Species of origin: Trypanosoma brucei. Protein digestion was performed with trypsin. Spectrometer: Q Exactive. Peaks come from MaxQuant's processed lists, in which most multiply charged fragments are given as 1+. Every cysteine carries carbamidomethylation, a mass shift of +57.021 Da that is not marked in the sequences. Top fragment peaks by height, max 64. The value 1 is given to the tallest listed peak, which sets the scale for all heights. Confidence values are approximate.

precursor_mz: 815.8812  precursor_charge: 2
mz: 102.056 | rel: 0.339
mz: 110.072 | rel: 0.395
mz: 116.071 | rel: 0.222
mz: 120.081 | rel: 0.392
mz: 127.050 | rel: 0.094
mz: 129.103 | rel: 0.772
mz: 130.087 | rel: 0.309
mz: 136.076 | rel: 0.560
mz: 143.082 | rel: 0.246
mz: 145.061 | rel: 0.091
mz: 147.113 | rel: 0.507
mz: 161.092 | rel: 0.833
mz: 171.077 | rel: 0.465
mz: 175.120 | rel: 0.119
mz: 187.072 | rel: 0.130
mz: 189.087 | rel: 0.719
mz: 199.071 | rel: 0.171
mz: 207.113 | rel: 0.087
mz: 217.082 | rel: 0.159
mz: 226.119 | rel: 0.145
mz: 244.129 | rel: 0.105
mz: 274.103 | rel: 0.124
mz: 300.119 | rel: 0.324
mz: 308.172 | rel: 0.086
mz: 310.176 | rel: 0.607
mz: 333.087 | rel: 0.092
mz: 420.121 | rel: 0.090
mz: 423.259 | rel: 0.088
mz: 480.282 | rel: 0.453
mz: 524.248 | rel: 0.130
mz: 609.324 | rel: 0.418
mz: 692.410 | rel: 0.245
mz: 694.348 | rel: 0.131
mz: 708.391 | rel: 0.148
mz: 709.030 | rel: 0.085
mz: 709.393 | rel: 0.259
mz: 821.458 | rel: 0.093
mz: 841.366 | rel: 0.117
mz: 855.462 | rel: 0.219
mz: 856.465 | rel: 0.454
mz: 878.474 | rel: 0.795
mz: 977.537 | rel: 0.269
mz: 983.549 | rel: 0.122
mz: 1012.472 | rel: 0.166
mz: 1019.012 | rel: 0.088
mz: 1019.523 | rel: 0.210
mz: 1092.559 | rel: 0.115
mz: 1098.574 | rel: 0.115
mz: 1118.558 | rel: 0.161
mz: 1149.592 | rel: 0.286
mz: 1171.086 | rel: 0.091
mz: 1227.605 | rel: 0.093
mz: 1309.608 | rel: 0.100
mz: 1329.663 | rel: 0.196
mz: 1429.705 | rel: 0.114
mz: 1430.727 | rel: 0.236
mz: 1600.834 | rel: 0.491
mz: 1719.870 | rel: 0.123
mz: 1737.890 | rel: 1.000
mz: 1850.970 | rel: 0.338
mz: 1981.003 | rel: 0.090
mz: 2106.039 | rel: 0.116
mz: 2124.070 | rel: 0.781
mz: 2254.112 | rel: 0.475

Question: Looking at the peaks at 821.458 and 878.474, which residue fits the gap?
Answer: Subtraction gives 57.016, which matches the residue mass of glycine (G) (57.021).

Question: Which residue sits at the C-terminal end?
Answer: R = arginine.

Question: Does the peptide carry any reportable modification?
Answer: The answer is no.

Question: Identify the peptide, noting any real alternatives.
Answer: FSSCGDVGEGYALLR (confidence 0.99)

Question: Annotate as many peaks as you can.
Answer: 102.056 immonium E | 120.081 immonium F | 136.076 immonium Y | 175.120 y1 | 207.113 a2 | 692.410 y6 | 821.458 y7 | 878.474 y8 | 977.537 y9 | 1092.559 y10 | 1149.592 y11 | 1309.608 y12

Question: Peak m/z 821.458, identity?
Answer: The ion y7 accounts for m/z 821.458: the last 7 residues (EGYALLR), charge 1+.

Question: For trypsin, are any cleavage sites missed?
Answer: None were missed.

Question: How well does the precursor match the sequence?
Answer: Calculated m/z: 815.8801; error: +1.3 ppm.